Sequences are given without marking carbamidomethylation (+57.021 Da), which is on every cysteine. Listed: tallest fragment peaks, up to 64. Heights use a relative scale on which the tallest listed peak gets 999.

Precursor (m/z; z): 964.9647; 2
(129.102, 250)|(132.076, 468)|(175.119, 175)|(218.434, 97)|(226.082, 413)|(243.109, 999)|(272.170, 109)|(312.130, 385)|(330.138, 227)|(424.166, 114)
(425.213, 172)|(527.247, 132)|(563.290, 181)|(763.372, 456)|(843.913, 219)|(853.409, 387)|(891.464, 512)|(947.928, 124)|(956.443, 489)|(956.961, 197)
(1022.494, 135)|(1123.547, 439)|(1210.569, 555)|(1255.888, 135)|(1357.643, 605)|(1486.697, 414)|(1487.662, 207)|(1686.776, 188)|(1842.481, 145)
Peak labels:
  175.119 y1
  226.082 b2-NH3
  243.109 b2
  312.130 b3-H2O
  330.138 b3
  425.213 b4-H2O
  563.290 y4
  763.372 y6
  843.913 y14^2
  891.464 y7
  956.443 prec-NH3^2
  1022.494 y8
  1123.547 y9
  1210.569 y10
  1357.643 y11
  1486.697 y12
  1686.776 y14
Possible identities:
1) NQSLEFSTMKAEMKER	0.99
Modifications: none
Chemical formula: C80H133N23O28S2
Monoisotopic mass: 1927.9132 Da
Mass error: +0.9 ppm
Matched intensity: 74%
Backbone bonds with an ion: 11 of 15
Protein: A-kinase anchor protein 4 (AKAP4, Q5JQC9)
Protein positions: 462-477
Taxon: Homo sapiens
Order not fixed by the main ion series: N1-Q2, A11-E12, M13-E15

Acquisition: Species: Homo sapiens. Experimental condition: material: ejaculated spermatozoa. The peptides result from digestion with trypsin. Dissociation method: HCD.